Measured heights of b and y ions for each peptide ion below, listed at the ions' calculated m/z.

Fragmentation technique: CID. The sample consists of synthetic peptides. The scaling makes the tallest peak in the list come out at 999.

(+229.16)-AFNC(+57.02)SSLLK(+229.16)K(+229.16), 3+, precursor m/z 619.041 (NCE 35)
188.6415	74	y1++
301.2073	407	b1
367.2704	259	y2++
376.2757	999	y1
423.8125	518	y3++
448.2757	370	b2
480.3545	444	y4++
523.8705	333	y5++
562.3187	333	b3
567.3865	481	y6++
647.4019	555	y7++
704.4233	888	y8++
722.3493	222	b4
733.5336	481	y2
740.4233	999	b9++
777.9575	999	y9++
809.3813	222	b5
846.6177	370	y3
896.4134	296	b6
959.7018	74	y4
1009.4974	222	b7
1046.7338	74	y5
1122.5815	111	b8
1133.7659	37	y6

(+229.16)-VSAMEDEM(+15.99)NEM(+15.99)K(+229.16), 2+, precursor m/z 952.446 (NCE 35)
329.2386	200	b1
376.2757	133	y1
416.2707	133	b2
487.3078	200	b3
523.3112	200	y2
618.3483	200	b4
747.3909	333	b5
766.3967	67	y4
862.4178	999	b6
913.4321	200	y5
991.4604	266	b7
1042.4746	533	y6
1157.5016	200	y7
1252.5387	67	b9
1286.5442	133	y8
1381.5813	133	b10
1417.5847	67	y9
1528.6167	67	b11
1575.6538	133	y11

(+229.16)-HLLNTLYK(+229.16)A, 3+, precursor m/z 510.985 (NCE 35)
297.2023	14	b3++
305.6917	29	y3++
354.2237	86	b4++
362.2338	29	y4++
404.7476	400	b5++
412.7576	14	y5++
447.3128	642	y2
461.2896	528	b6++
469.7791	43	y6++
542.8213	328	b7++
593.3973	114	b3
610.3762	999	y3
707.4402	43	b4
723.4603	86	y4
808.4879	43	b5
824.5079	29	y5
921.5719	43	b6

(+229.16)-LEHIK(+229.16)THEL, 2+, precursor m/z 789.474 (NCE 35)
343.2543	80	b1
398.2034	30	y3
472.2969	210	b2
499.2511	30	y4
540.3525	140	b5++
553.8296	20	y7++
590.8763	70	b6++
609.3558	180	b3
618.3509	20	y8++
659.4058	480	b7++
722.4398	150	b4
723.9271	999	b8++
856.5090	250	y5
969.5930	110	y6
1079.6978	100	b5
1106.6520	230	y7
1180.7454	40	b6
1235.6946	100	y8

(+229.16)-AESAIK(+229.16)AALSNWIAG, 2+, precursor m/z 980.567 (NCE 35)
301.2073	90	b1
430.2499	30	b2
517.2819	20	b3
560.2827	30	y5
565.3527	40	b7++
588.3190	40	b4
600.8713	120	b8++
647.3148	20	y6
657.4133	180	b9++
686.9111	30	y11++
701.4031	200	b5
722.4297	10	y12++
757.9507	500	b11++
760.3988	40	y7
765.9457	20	y13++
830.4670	40	y14++
831.4359	60	y8
850.9904	859	b12++
902.4730	30	y9
907.5325	999	b13++
943.0510	669	b14++
1058.6610	80	b6
1129.6981	80	b7
1200.7352	90	b8
1259.7310	30	y10
1313.8193	50	b9
1372.8149	20	y11
1400.8513	30	b10
1514.8943	30	b11
1530.8842	30	y13

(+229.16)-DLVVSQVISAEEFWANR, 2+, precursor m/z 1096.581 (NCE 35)
345.1971	280	b1
360.1990	30	y3
458.2812	460	b2
546.2783	110	y4
557.3496	999	b3
656.4180	639	b4
693.3467	330	y5
725.3597	60	y12++
743.4501	230	b5
822.3893	260	y6
871.5087	360	b6
924.4861	10	y16++
951.4319	210	y7
970.5771	609	b7
1022.4690	240	y8
1083.6611	470	b8
1109.5011	609	y9
1170.6931	140	b9
1222.5851	719	y10
1241.7302	60	b10
1321.6536	400	y11
1370.7728	190	b11
1449.7122	230	y12
1499.8154	180	b12
1536.7441	759	y13
1635.8125	410	y14
1646.8839	70	b13
1734.8810	170	y15
1832.9631	60	b14
1847.9650	110	y16

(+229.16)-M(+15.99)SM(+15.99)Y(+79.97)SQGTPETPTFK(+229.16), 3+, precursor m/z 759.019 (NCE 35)
361.2259	50	y4++
376.2757	999	y1
377.2056	60	b1
411.7498	60	y5++
464.2376	10	b2
476.2711	20	y6++
523.3442	60	y2
524.7974	589	y7++
575.3213	40	y8++
603.8320	260	y9++
611.2730	70	b3
624.3918	40	y3
667.8613	40	y10++
711.3773	80	y11++
721.4446	470	y4
822.4922	90	y5
832.8922	10	y12++
854.3027	50	b4
906.4099	839	y13++
941.3347	70	b5
949.9258	10	y14++
951.5349	40	y6
1048.5876	160	y7
1069.3933	90	b6
1126.4148	20	b7
1206.6567	20	y9
1227.4624	280	b8
1324.5153	20	b9
1554.6055	10	b11

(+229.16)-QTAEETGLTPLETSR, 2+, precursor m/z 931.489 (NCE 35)
358.2288	400	b1
363.1987	230	y3
458.7585	40	y8++
459.2765	280	b2
487.2693	20	y9++
492.2412	80	y4
530.3136	300	b3
602.3144	20	y11++
605.3253	40	y5
659.3562	629	b4
702.3781	999	y6
752.8781	20	y14++
788.3987	789	b5
803.4258	420	y7
889.4465	380	b6
916.5098	120	y8
946.4679	310	b7
973.5313	529	y9
1059.5520	659	b8
1074.5790	849	y10
1160.5996	949	b9
1203.6216	609	y11
1257.6525	30	b10
1332.6642	390	y12
1370.7365	110	b11
1403.7013	420	y13
1499.7791	240	b12
1504.7489	799	y14
1600.8268	40	b13
1687.8588	140	b14

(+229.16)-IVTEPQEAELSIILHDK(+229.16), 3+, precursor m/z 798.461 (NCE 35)
314.6844	120	y3++
343.2543	70	b1
371.2265	60	y4++
376.2757	440	y1
427.7685	100	y5++
442.3227	170	b2
484.3105	40	y6++
491.3027	380	y2
527.8265	60	y7++
543.3704	80	b3
584.3686	70	y8++
628.3616	999	y3
648.8899	20	y9++
672.4130	889	b4
684.4084	70	y10++
741.4457	649	y4
748.9297	10	y11++
769.4657	40	b5
854.5297	599	y5
861.4854	250	y13++
897.5243	210	b6
926.0067	10	y14++
952.0405	150	b15++
967.6138	170	y6
976.5305	90	y15++
1009.5540	320	b16++
1026.5669	470	b7
1054.6458	260	y7
1097.6040	190	b8
1167.7299	70	y8
1226.6466	170	b9
1296.7725	30	y9
1339.7307	70	b10
1367.8096	20	y10
1426.7627	40	b11
1539.8468	20	b12
1652.9308	40	b13
1766.0149	50	b14

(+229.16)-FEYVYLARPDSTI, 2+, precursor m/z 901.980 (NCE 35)
377.2386	40	b1
506.2812	120	b2
532.2613	20	y5
636.3529	120	b8++
669.3445	110	b3
688.3624	30	y6
742.3928	999	b10++
759.3995	50	y7
768.4130	140	b4
785.9088	60	b11++
836.4326	60	b12++
872.4836	50	y8
931.4763	120	b5
1035.5470	120	y9
1044.5603	80	b6
1115.5974	60	b7
1134.6154	70	y10
1271.6986	30	b8
1297.6787	110	y11
1426.7213	60	y12

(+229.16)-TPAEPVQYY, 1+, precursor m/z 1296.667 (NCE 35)
473.2031	20	y3
499.3078	120	b3
572.2715	20	y4
628.3503	939	b4
669.3243	290	y5
725.4031	80	b5
798.3668	40	y6
824.4716	380	b6
952.5301	809	b7
966.4567	879	y8
1115.5934	999	b8

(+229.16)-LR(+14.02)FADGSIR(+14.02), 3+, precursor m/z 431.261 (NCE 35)
189.1346	140	y1
257.1891	90	b2++
302.2187	30	y2
316.6718	70	y6++
330.7234	40	b3++
343.2543	90	b1
366.2419	50	b4++
389.2507	30	y3
390.2060	30	y7++
423.7554	999	b5++
446.2722	539	y4
452.2661	30	b6++
475.2643	20	y8++
495.7821	330	b7++
552.3242	260	b8++
561.2991	270	y5
632.3362	110	y6
779.4046	30	y7
990.5570	50	b7

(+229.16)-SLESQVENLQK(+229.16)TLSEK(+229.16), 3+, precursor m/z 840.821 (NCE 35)
317.2022	190	b1
376.2757	642	y1
430.2863	190	b2
505.3183	214	y2
559.3289	595	b3
582.3737	238	y6++
592.3503	666	y3
646.3609	500	b4
702.9449	404	y8++
705.4344	619	y4
759.9664	928	y9++
774.4195	547	b5
806.4821	761	y5
824.4877	333	y10++
857.9906	547	b11++
873.4879	428	b6
908.5145	571	b12++
938.0512	119	y12++
965.0565	285	b13++
981.5672	999	y13++
1002.5305	452	b7
1008.5725	428	b14++
1046.0885	380	y14++
1073.0938	428	b15++
1102.6306	238	y15++
1116.5735	262	b8
1163.7400	262	y6
1229.6575	238	b9
1291.7986	143	y7
1357.7161	190	b10
1404.8827	48	y8
1518.9255	48	y9
1647.9681	24	y10